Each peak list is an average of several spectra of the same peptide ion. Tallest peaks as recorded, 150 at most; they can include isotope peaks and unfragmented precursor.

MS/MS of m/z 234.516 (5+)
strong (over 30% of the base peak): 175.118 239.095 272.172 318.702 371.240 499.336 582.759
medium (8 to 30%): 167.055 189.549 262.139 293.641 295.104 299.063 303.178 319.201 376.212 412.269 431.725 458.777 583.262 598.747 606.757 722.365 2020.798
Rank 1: C(cam)EENHKVPR
ID confidence: 99%
Molecular formula: C47H77N17O16S | Backbone bonds with an ion: 5 of 8 | Species: Escherichia coli | Residues the ladder does not order: C1-N4
Labelled peaks:
| m/z | ion |
|---|---|
| 175.118 | y1 |
| 272.172 | y2 |
| 371.240 | y3 |
| 499.336 | y4 |
| 318.702 | y5(2+) |
| 319.201 | y5(2+) 13C |

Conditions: The biological material was derived from Escherichia coli. MS/MS fragmentation: HCD.